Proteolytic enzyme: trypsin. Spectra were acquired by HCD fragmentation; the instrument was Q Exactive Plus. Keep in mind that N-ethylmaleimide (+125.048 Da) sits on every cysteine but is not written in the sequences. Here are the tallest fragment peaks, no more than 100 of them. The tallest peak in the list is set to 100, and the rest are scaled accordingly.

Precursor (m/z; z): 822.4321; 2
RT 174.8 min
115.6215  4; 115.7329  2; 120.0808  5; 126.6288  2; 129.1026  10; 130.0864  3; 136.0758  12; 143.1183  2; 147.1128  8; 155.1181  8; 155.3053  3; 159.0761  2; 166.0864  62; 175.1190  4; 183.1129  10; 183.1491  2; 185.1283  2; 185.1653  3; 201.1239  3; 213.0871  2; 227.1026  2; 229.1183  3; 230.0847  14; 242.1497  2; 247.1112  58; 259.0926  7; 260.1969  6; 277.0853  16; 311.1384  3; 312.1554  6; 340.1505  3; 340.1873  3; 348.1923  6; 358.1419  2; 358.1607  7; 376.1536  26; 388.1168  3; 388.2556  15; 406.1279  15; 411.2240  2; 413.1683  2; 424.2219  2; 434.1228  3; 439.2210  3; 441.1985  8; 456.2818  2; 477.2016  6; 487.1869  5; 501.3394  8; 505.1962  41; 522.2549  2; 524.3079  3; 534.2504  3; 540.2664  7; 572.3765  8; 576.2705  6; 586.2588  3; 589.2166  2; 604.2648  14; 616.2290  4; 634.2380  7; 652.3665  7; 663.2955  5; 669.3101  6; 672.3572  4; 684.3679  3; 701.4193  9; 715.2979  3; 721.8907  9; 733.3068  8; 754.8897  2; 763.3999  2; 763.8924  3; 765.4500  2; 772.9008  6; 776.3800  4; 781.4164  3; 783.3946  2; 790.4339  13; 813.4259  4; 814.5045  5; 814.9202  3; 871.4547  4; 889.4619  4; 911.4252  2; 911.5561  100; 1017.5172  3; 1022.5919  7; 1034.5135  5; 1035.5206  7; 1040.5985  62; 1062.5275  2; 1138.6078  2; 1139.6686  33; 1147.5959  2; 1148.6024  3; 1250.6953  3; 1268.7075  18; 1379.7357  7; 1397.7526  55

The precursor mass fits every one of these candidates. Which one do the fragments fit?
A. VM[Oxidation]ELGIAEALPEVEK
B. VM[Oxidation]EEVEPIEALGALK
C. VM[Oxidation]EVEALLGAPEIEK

Option B: VM[Oxidation]EEVEPIEALGALK. b and y ions matched: 6 for A, 19 for B and 8 for C.

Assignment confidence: 99%
Interpreted peaks:
- y1, 147.1128
- y2, 260.1969
- y4, 388.2556
- y5, 501.3394
- y6, 572.3765
- y7, 701.4193
- y8, 814.5045
- y9, 911.5561
- y9++, 456.2818
- y10, 1040.5985
- y11, 1139.6686
- y12, 1268.7075
- y13, 1397.7526
- y14++, 772.9008
- b2, 247.1112
- b3, 376.1536
- b4, 505.1962
- b5, 604.2648
- b6, 733.3068
- y1-H2O, 129.1026
- y1-NH3, 130.0864
- y10-H2O, 1022.5919
- y12-H2O, 1250.6953
- y13-H2O, 1379.7357
- y14-H2O++, 763.8924
- b2-CH4SO, 183.1129
- b3-CH4SO, 312.1554
- b3-H2O, 358.1419
- b4-CH4SO, 441.1985
- b4-H2O, 487.1869
- b5-CH4SO, 540.2664
- b5-H2O, 586.2588
- b6-CH4SO, 669.3101
- b6-H2O, 715.2979
- a4, 477.2016
- a5, 576.2705
- p-CH4SO++, 790.4339
- p-H2O++, 813.4259
- internal AL, 185.1283
- internal EV-CO, 201.1239
- internal EP, 227.1026
- internal EV, 229.1183
- internal ALG, 242.1497
- internal EE, 259.0926
- internal M[Oxidation]E, 277.0853
- internal EEV-H2O, 340.1505
- internal EPI, 340.1873
- internal EEV, 358.1607
- internal M[Oxidation]EE-H2O, 388.1168
- internal M[Oxidation]EE, 406.1279
- internal PIEA, 411.2240
- internal PIEAL, 524.3079